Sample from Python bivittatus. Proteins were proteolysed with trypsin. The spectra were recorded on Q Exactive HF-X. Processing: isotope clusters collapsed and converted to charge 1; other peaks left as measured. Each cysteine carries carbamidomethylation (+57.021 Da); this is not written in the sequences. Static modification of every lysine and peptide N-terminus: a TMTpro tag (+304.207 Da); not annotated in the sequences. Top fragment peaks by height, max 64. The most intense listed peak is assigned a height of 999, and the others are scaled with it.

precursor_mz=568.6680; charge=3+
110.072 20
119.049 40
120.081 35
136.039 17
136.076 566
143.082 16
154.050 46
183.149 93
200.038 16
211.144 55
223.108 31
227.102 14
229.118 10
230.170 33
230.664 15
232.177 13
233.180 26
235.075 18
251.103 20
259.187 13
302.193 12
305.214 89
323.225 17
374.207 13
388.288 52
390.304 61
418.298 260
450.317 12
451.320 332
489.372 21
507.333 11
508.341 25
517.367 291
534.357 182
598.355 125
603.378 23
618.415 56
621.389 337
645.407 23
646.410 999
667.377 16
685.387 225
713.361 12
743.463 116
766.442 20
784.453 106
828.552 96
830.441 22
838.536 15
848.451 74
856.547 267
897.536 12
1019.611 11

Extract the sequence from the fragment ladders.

Given a precursor m/z of 568.6680 and a charge of 3+, the neutral mass equals 1702.982 Da.

y series from the C-terminal end, starting value H2O + H+ (19.018):
y1 451.320: +432.302 = K(+304.21)
y2 598.355: +147.035 = M(+15.99)
y3 685.387: +87.032 = S
y4 848.451: +163.064 = Y
From the final y ion to the full peptide (MH+): 855.54 = residues not identified by this step

Reading from the N-terminal end, the b series starts at a proton (1.007):
b1 418.298: +417.291 = L/I with the terminal +304.21
b2 517.367: +99.069 = V
b3 646.410: +129.043 = E
b4 743.463: +97.053 = P
b5 856.547: +113.084 = L/I
b6 1019.611: +163.064 = Y
Taking water and the last b ion from MH+ leaves 666.37 = residues not identified by this step

Calculated mass 1702.982 Da; matched peptide LVEPLYSM(ox)K. Caveat: nothing in these steps tells L from I.

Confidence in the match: 99%
Fragment annotation:
* 136.076 = Y immonium
* 183.149 = int. PL-CO
* 211.144 = int. PL
* 223.108 = int. YS-CO
* 227.102 = int. EP
* 229.118 = int. VE
* 235.075 = int. SM(ox)
* 251.103 = int. YS
* 305.214 = intact tag
* 374.207 = int. PLY
* 390.304 = a1
* 418.298 = b1
* 451.320 = y1
* 489.372 = a2
* 517.367 = b2
* 534.357 = y2-CH4SO
* 598.355 = y2
* 618.415 = a3
* 621.389 = y3-CH4SO
* 646.410 = b3
* 667.377 = y3-H2O
* 685.387 = y3
* 743.463 = b4
* 784.453 = y4-CH4SO
* 828.552 = a5
* 830.441 = y4-H2O
* 838.536 = b5-H2O
* 848.451 = y4
* 856.547 = b5
* 897.536 = y5-CH4SO
* 1019.611 = b6